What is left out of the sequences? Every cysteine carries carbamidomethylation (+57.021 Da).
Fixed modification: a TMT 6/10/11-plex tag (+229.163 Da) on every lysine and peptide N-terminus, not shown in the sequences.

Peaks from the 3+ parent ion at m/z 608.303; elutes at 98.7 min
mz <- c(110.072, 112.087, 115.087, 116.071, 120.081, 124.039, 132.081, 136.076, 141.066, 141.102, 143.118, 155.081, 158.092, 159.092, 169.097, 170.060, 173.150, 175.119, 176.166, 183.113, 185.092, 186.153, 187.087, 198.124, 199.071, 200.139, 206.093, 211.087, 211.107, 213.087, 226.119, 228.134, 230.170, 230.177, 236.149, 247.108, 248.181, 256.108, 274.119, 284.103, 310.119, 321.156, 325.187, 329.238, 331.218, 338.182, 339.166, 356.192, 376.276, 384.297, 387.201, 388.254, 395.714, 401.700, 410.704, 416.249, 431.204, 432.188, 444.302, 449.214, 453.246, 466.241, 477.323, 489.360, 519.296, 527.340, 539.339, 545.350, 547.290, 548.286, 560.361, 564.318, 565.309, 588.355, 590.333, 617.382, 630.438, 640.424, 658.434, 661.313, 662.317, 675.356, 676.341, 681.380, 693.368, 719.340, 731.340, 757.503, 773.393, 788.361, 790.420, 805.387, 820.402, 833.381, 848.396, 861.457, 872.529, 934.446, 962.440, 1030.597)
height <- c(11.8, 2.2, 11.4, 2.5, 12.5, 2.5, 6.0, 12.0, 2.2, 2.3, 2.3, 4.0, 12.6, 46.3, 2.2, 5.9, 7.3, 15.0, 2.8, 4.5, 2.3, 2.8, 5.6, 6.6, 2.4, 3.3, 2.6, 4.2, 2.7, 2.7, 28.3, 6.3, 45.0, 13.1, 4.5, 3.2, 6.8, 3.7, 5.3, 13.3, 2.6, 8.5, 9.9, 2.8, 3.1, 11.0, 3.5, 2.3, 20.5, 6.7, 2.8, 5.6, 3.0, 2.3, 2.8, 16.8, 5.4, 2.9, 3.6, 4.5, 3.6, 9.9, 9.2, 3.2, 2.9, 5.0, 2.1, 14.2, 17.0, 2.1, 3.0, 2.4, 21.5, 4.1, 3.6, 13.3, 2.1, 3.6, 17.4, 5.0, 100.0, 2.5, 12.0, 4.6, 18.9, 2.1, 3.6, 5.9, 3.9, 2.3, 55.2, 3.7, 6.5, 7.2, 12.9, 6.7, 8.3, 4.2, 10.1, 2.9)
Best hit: WMDWNAPQVQYR - confident
Monoisotopic mass: 1821.8824 Da
Matched intensity: 61%
Backbone bonds with an ion: 11 of 11
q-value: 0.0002
Protein: Neural cell adhesion molecule L1 (L1CAM, P32004)
Protein's organism: Homo sapiens
Fragment ions:
y1 +R: 175.119
y2 +Y: 338.182
y3 +Q: 466.241
y4 +V: 565.309
y5 +Q: 693.368
y6 +P: 790.420
y6++: 395.714
y7 +A: 861.457
b1 +W: 416.249
b2 +M: 547.290
b3 +D: 662.317
b4 +W: 848.396
b5 +N: 962.440
y1-NH3: 158.092
y2-NH3: 321.156
y3-NH3: 449.214
y4-NH3: 548.286
y5-NH3: 676.341
y6-NH3: 773.393
y6-NH3++: 387.201
a1: 388.254
a2: 519.296
a4: 820.402
a5: 934.446
int. AP-CO: 141.102
int. AP: 169.097
int. PQ-CO: 198.124
int. QV-CO: 200.139
int. PQ: 226.119
int. QV: 228.134
int. PQV: 325.187
int. QVQ: 356.192
int. PQVQ: 453.246
Imm-R-NH3: 112.087
Imm-Y: 136.076
Imm-W: 159.092
intact tag: 230.170

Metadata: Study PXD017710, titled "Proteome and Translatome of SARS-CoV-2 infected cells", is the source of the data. The origin of the sample is Homo sapiens. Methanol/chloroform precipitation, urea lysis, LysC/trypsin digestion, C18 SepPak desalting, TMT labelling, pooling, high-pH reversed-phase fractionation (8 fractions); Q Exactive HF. Cleavage enzyme: trypsin. The instrument in this experiment was Q Exactive HF; ions were fragmented by HCD.